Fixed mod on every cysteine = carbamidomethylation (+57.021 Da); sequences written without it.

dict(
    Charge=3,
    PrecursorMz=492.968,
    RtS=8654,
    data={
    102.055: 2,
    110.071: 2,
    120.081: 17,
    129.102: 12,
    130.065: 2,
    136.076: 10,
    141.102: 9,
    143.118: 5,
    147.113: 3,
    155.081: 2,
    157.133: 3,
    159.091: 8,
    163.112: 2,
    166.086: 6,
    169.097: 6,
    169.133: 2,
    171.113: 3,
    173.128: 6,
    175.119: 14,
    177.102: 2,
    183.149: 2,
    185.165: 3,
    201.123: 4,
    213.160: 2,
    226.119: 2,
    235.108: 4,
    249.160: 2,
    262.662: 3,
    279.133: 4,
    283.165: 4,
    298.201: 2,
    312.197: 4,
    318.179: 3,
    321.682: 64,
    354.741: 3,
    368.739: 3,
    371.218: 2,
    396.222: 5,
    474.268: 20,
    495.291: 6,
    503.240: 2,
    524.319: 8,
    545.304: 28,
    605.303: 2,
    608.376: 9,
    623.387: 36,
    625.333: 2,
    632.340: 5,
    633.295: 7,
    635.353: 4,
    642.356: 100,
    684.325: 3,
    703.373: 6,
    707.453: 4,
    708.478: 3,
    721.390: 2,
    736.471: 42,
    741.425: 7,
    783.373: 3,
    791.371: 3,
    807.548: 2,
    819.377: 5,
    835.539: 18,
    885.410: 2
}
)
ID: KPGLQVLVPAGLER [confident, 99%]
Explained intensity: 73%
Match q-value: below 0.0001
Neutral mass: 1475.882 Da
Fragment ions: 102.055 (Imm-E) | 141.102 (int(PA-CO)) | 143.118 (int(GL-CO)) | 155.081 (int(PG)) | 169.097 (int(PA)) | 171.113 (int(GL)) | 175.119 (y1) | 185.165 (int(VL-CO)) | 213.160 (int(VL)) | 226.119 (int(PAG)) | 262.662 (b5++) | 312.197 (b6++) | 321.682 (y6++) | 368.739 (b7++) | 371.218 (y7++) | 396.222 (int(PGLQ)) | 474.268 (y4) | 495.291 (int(PGLQV)) | 524.319 (b5) | 545.304 (y5) | 608.376 (int(PGLQVL)) | 623.387 (b6) | 625.333 (y6-NH3) | 642.356 (y6) | 708.478 (a7) | 736.471 (b7) | 741.425 (y7) | 807.548 (a8) | 835.539 (b8)

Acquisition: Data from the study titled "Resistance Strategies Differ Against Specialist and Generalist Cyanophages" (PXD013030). Recorded for this sample: organism: Synechococcus; treatment: cyanophage infection. Digest: trypsin. Precursors were fragmented using HCD; instrument: Q Exactive.